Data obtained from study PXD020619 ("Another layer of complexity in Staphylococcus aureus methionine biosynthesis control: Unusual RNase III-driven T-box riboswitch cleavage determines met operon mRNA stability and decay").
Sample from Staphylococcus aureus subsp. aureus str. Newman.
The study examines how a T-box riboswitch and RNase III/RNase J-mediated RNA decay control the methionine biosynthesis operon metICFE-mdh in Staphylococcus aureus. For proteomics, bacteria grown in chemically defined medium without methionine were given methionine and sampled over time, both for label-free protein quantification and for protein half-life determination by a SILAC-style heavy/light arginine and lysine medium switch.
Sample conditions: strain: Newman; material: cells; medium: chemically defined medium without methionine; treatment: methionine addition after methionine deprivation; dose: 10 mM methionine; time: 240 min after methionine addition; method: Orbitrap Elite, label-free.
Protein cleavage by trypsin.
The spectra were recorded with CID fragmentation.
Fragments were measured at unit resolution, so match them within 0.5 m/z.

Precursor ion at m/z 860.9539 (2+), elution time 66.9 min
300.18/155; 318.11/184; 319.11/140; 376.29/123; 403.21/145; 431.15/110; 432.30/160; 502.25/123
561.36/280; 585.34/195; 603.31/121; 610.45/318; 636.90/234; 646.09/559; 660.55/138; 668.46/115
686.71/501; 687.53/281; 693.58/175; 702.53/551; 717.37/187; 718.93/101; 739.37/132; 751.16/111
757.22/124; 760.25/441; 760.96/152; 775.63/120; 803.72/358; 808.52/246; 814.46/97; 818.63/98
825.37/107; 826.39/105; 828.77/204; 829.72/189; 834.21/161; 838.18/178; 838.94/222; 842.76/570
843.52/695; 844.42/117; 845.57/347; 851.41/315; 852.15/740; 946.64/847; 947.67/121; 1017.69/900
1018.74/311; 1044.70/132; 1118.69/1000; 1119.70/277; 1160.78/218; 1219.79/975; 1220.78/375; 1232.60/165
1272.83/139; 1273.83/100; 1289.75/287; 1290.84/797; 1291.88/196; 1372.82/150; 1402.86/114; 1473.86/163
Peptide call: DSDIATTATK(+57.02)VELATK (prob. 70%)
Precursor neutral mass: 1719.893 Da
Peaks accounted for:
mz,ion
300.18,b3-18
318.11,b3
403.21,a4
431.15,b4
432.30,y4
502.25,b5
561.36,y5
585.34,b6-18
603.31,b6
610.45,y11(2+)
646.09,y12(2+)
660.55,y6
702.53,y13(2+)
751.16,y14-18(2+)
760.25,y14(2+)
803.72,y15(2+)
845.57,y7
852.15,p-18(2+)
946.64,y8
947.67,y8+i
1017.69,y9
1018.74,y9+i
1118.69,y10
1119.70,y10+i
1160.78,b11
1219.79,y11
1220.78,y11+i
1272.83,y12-18
1289.75,b12
1290.84,y12
1291.88,y12+i
1402.86,b13
1473.86,b14